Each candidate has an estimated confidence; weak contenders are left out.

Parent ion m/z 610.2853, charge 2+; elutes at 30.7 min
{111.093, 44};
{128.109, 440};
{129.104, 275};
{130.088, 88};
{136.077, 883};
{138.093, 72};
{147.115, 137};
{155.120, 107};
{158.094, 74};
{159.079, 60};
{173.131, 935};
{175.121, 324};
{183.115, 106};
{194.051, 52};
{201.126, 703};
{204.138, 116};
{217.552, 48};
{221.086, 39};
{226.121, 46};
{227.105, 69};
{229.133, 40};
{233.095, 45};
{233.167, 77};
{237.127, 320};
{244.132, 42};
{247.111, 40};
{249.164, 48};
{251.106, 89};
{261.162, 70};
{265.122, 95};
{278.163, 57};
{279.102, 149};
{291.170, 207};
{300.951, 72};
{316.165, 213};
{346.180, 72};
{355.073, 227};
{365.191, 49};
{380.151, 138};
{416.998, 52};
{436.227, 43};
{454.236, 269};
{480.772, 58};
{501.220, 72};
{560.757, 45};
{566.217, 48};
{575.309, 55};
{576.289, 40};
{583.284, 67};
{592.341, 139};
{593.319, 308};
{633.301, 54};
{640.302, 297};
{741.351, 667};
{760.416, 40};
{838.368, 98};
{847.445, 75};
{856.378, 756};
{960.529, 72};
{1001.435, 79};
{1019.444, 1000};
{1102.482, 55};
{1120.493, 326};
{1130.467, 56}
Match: VTYDTGEYSGK
Probability: 99%
Formula: C53H78N12O21
Monoisotopic mass: 1218.5404 Da
Mass error: +12.8 ppm
Bonds covered: 10 of 10
Precursor neutral mass: 1218.556 Da
Residues the ladder does not order: none
Labelled peaks:
y9: 1019.444
a2: 173.131
imm Y: 136.077
y8: 856.378
b2: 201.126
y7: 741.351
y10: 1120.493
int TY-CO: 237.127
y6: 640.302
y1-H2O: 129.104
y4: 454.236
y3: 291.170
int YD: 279.102
int TYD: 380.151
y1: 147.115
y2: 204.138
b2-H2O: 183.115
y8-H2O: 838.368
int TY: 265.122
int YS: 251.106
y1-NH3: 130.088
y9-H2O: 1001.435
b3-H2O: 346.180
y9-H2O++: 501.220
y5: 583.284
int TG: 159.079
y10-H2O: 1102.482
int YS-H2O: 233.095
y4-H2O: 436.227
int TY-H2O: 247.111

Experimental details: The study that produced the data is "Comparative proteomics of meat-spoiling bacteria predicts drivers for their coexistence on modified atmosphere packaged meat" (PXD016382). Conditions of this sample: material: bacterial cells; medium: meat simulation medium; time: exponential growth phase. Digestion protease: trypsin. Acquisition details: instrument Q Exactive HF-X, fragmentation HCD.